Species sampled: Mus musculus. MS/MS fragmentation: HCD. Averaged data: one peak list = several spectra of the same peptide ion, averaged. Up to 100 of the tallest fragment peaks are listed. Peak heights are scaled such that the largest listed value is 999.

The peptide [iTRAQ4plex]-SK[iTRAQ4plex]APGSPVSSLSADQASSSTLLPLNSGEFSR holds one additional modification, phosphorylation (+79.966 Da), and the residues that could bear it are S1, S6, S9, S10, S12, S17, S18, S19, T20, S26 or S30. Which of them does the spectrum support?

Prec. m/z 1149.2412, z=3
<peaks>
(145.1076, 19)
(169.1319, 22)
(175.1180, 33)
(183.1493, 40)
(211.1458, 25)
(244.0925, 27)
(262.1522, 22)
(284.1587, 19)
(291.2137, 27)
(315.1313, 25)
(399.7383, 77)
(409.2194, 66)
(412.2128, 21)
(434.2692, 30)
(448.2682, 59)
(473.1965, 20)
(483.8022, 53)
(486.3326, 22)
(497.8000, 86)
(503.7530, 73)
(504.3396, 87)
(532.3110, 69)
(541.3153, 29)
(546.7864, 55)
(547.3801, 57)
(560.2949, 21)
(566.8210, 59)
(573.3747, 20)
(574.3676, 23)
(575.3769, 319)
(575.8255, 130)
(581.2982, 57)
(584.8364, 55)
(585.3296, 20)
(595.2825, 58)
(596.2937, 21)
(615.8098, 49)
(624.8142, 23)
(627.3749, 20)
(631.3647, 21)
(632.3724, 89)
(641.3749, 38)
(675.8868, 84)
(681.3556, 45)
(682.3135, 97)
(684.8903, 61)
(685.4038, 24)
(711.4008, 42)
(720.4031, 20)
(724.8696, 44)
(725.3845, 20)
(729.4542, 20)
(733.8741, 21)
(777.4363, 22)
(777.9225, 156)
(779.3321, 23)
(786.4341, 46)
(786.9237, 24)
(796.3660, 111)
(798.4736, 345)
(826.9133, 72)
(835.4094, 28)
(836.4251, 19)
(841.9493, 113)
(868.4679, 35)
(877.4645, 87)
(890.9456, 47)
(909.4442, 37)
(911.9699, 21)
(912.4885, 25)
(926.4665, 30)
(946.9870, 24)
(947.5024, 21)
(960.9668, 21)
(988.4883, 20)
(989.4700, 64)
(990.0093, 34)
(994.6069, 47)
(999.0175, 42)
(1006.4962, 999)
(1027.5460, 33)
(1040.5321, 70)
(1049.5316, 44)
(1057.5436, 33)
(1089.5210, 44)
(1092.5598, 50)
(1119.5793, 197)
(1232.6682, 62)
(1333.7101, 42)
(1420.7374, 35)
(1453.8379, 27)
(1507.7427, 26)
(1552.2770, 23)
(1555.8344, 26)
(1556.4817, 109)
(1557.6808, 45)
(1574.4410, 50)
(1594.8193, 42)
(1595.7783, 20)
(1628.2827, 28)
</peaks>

The site is S6, and the peptide is written [iTRAQ4plex]-SK[iTRAQ4plex]APGS[Phospho]PVSSLSADQASSSTLLPLNSGEFSR. The ion evidence from b8²⁺ at 546.7864 and b8 at 1092.5598 matches a modified S6 and not a modification on S9. Take b8²⁺ at 546.7864 and b8 at 1092.5598: this evidence fits S6 and not S10. It is S6, and not S1, that fits b2 at 504.3396, b3 at 575.3769 and b5 at 729.4542.

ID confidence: 99%
Peaks accounted for: 175.12 = y1 | 262.15 = y2 | 409.22 = y3 | 595.28 = y5 | 682.31 = y6 | 796.37 = y7 | 909.44 = y8 | 1006.50 = y9 | 503.75 = y9²⁺ | 1119.58 = y10 | 560.29 = y10²⁺ | 1232.67 = y11 | 1333.71 = y12 | 1420.74 = y13 | 1594.82 = y15 | 504.34 = b2 | 575.38 = b3 | 729.45 = b5 | 1092.56 = b8 | 546.79 = b8²⁺ | 733.87 = b12²⁺ | 826.91 = b14²⁺ | 890.95 = b15²⁺ | 926.47 = b16²⁺ | 779.33 = y7-NH3 | 988.49 = y9-H2O | 989.47 = y9-NH3 | 486.33 = b2-H2O | 798.47 = b6-H3PO4 | 399.74 = b6-H3PO4²⁺ | 448.27 = b7-H3PO4²⁺ | 994.61 = b8-H3PO4 | 497.80 = b8-H3PO4²⁺ | 541.32 = b9-H3PO4²⁺ | 581.30 = b9-H2O²⁺ | 584.84 = b10-H3PO4²⁺ | 624.81 = b10-H2O²⁺ | 641.37 = b11-H3PO4²⁺ | 681.36 = b11-H2O²⁺ | 684.89 = b12-H3PO4²⁺ | 724.87 = b12-H2O²⁺ | 720.40 = b13-H3PO4²⁺ | 777.92 = b14-H3PO4²⁺ | 841.95 = b15-H3PO4²⁺ | 877.46 = b16-H3PO4²⁺ | 960.97 = b17-H2O²⁺ | 547.38 = a3 | 183.15 = int(LP-CO) | 211.15 = int(LP) | 244.09 = int(DQ) | 284.16 = int(PVS) | 315.13 = int(ADQ) | 145.11 = tag ion | 585.33 = b10-H3PO4²⁺ iso1 | 596.29 = y5 iso1 | 685.40 = b12-H3PO4²⁺ iso1